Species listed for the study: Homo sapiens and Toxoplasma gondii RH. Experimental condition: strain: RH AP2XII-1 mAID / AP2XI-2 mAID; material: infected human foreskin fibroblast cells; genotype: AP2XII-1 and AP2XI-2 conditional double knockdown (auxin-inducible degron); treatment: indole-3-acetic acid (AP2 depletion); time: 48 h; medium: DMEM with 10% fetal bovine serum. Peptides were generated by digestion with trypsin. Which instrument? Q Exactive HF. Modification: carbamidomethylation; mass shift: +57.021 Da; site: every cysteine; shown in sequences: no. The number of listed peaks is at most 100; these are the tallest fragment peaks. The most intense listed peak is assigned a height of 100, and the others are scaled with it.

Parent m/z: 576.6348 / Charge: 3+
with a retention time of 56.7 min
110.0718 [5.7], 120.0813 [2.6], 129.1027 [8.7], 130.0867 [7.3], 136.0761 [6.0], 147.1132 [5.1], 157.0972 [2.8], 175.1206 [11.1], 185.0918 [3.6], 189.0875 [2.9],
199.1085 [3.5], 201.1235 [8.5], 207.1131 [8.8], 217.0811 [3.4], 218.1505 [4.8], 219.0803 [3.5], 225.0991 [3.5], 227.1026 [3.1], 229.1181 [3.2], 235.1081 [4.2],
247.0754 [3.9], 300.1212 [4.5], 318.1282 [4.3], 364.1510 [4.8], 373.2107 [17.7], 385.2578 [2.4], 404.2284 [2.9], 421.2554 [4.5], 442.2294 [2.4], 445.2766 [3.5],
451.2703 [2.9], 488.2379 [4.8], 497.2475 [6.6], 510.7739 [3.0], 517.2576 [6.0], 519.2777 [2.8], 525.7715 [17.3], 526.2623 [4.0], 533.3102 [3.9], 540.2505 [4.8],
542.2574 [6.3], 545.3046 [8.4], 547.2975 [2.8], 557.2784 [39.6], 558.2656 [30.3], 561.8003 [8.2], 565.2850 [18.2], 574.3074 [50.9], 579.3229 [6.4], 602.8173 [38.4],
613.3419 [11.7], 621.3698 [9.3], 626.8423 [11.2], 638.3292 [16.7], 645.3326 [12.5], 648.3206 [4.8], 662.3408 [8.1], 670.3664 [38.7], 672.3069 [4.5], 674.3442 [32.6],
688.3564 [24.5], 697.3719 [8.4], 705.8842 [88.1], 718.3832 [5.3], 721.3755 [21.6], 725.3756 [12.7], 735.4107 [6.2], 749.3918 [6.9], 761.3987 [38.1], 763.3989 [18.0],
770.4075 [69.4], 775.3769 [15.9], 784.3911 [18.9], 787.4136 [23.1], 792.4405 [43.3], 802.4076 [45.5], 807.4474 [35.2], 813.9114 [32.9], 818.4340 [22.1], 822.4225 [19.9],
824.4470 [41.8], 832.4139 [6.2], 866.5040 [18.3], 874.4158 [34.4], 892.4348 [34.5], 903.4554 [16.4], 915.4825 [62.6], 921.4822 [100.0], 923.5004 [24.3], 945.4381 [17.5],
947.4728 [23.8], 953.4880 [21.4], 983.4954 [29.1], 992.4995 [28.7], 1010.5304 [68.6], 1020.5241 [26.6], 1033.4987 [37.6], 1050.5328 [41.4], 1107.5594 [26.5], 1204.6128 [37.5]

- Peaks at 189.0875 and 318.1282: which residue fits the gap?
  Taking the difference yields 129.0407, in agreement with glutamate (E), residue mass 129.0426.

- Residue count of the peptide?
  Residue count: 15.

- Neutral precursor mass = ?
  Taking the proton mass 1.00728 off the m/z and then multiplying by 3 gives 1726.883 Da.

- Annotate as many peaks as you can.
  175.1206: y1 +R
545.3046: y4 +LQE
749.3918: y6 +GF
983.4954: y8 +PH
626.8423: y10^2 +IR
670.3664: y11^2 +S
705.8842: y12^2 +A
770.4075: y13^2 +E
813.9114: y14^2 +S
189.0875: b2 +TS
318.1282: b3 +E
561.8003: y9-NH3^2
697.3719: y12-NH3^2
761.3987: y13-H2O^2
300.1212: b3-H2O
110.0718: imm(H)
120.0813: imm(F)

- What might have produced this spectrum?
  1. TSEASIRPHGFLQER | 0.99
Probable co-eluting peptide: VEEGGVQLYR (2+, m/z 575.30): b2 229.1181, y3 451.2703, y4 579.3229, y6 735.4107, y7 792.4405, y8 921.4822